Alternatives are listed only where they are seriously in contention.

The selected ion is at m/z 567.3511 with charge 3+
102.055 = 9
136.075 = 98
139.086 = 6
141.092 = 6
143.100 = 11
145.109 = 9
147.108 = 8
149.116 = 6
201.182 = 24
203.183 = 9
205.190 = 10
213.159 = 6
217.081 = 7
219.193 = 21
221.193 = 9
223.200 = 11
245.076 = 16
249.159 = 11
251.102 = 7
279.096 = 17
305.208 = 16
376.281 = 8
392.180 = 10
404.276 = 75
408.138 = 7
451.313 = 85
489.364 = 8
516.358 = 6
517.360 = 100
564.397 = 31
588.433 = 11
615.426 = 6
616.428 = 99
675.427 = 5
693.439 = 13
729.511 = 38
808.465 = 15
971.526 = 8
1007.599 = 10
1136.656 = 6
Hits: {"(+304.21)-VLVLYDEIK(+304.21)": 0.50, "(+304.21)-VLVLYDELK(+304.21)": 0.50}
Fragment matches under the best match:
| m/z | ion |
|---|---|
| 517.360 | b2 |
| 616.428 | b3 |
| 136.075 | immonium Y |
| 451.313 | y1 |
| 404.276 | b1 |
| 729.511 | b4 |
| 564.397 | y2 |
| 279.096 | internal YD |
| 245.076 | internal DE |
| 305.208 | whole tag |
| 808.465 | y4 |
| 693.439 | y3 |
| 588.433 | a3 |
| 1007.599 | b6 |
| 392.180 | internal LYD |
| 102.055 | immonium E |
| 489.364 | a2 |
| 376.281 | a1 |
| 971.526 | y5 |
| 217.081 | internal DE-CO |
| 408.138 | internal YDE |
| 251.102 | internal YD-CO |
| 213.159 | internal LV |
| 675.427 | y3-H2O |

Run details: Digestion protease: trypsin. MS instrument: Q Exactive.